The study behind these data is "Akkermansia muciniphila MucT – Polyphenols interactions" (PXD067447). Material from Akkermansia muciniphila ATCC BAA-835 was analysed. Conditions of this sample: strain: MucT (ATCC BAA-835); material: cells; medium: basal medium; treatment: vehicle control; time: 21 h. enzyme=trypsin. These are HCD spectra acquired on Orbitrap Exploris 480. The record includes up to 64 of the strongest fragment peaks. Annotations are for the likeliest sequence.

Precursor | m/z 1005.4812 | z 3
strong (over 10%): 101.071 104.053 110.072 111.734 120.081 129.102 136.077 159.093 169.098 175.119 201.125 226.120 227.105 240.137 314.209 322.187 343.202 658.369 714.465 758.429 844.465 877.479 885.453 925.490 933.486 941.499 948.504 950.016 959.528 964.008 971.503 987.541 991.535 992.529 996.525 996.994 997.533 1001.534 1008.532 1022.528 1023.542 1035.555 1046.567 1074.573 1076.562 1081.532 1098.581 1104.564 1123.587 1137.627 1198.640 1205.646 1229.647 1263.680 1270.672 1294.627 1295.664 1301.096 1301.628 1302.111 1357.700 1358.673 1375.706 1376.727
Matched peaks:
- y1+, 175.119
- y2+, 322.187
- y8+, 877.479
- y9+, 992.529
- y24++, 1301.096
- b3+, 343.202
- b2-H2O+, 226.120
- b2-NH3+, 227.105
- immonium M, 104.053
- immonium F, 120.081
Hits:
- DKVAPMAMNDPMGIVSSFMDAVAKADFR (60%)